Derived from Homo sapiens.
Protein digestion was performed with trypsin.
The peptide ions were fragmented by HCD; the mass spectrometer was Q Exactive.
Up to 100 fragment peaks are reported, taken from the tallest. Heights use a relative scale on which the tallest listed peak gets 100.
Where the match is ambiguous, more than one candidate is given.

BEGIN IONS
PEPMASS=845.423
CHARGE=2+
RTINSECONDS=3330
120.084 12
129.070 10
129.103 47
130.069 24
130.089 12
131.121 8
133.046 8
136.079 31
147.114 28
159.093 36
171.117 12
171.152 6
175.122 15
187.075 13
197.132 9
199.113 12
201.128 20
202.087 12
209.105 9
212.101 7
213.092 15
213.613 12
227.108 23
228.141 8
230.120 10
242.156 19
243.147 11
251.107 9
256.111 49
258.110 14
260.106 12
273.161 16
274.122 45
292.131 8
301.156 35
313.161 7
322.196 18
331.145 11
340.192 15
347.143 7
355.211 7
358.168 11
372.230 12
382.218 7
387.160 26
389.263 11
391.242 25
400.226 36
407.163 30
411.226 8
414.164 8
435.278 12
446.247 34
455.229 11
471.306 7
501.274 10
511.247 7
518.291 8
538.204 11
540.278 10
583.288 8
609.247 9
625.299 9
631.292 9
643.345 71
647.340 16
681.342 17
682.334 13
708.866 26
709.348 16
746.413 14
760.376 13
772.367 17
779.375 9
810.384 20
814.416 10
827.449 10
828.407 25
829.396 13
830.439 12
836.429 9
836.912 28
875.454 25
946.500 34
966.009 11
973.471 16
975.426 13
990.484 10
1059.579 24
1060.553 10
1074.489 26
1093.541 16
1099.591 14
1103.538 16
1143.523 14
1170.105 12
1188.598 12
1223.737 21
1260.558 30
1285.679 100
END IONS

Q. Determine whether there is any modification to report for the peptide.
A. No, none.

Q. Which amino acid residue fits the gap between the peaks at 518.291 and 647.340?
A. That is a gap of 129.049, so it matches glutamate (E) (residue mass 129.043).

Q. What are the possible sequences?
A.
1. WSMPELAEVEENKK - secure, 99%

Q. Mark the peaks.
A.
147.114,y(1)
518.291,y(4)
647.340,y(5)
746.413,y(6)
875.454,y(7)
946.500,y(8)
1059.579,y(9)
1285.679,y(11)
643.345,y(11) 2+
708.866,y(12) 2+
274.122,b(2)
772.367,b(13) 2+
129.103,y(1)-H2O
130.089,y(1)-NH3
372.230,y(3)-NH3
501.274,y(4)-NH3
256.111,b(2)-H2O
387.160,b(3)-H2O
836.429,precursor-H2O 2+
836.912,precursor-NH3 2+
340.192,int(PEL)
411.226,int(PELA)
159.093,imm. W

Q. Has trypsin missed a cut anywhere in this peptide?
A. It contains 1, located after K13.